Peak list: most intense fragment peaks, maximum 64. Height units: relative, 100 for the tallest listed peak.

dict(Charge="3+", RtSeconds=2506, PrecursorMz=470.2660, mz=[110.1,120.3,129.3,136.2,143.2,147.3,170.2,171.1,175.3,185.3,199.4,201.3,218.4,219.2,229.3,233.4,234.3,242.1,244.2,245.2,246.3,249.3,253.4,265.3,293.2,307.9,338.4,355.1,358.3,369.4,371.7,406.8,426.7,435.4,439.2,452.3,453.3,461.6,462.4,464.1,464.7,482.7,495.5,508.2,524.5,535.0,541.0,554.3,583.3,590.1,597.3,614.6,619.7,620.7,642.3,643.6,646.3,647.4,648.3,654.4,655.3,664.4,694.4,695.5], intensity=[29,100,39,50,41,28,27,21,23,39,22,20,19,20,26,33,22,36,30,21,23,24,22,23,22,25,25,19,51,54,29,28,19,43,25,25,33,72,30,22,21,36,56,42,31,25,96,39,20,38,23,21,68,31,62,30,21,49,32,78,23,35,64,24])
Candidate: IRPQFIGDIHGR (0.99)
Modifications: none; Molecular formula: C63H101N21O16; Monoisotopic mass: 1407.7735 Da; Precursor mass error: +1.9 ppm; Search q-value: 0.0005; Source protein: Transcription elongation factor A protein-like 1 (Tceal1, Q921P9); Taxon: Mus musculus; Observed mass: 1407.776 Da; Residues whose order the peaks leave open: I1-Q4, D8-I9, H10-G11
Peak labels:
m/z 110.1: immonium H
m/z 120.3: immonium F
m/z 175.3: y1
m/z 219.2: y6+++
m/z 253.4: b2-NH3
m/z 369.4: y3
m/z 495.5: b4
m/z 597.3: y5
m/z 642.3: b5
m/z 654.4: y6
m/z 655.3: y6 isotope

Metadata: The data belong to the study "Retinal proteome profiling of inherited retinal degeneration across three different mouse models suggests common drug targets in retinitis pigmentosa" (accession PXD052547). The sample is from Mus musculus. The sample: material: retina; genotype: RhoP23H/WT heterozygous; health: retinitis pigmentosa model (autosomal dominant). Digestion was done with trypsin. Instrument: Orbitrap Fusion Lumos; fragmentation: HCD. Fragment tolerance: 0.5 m/z.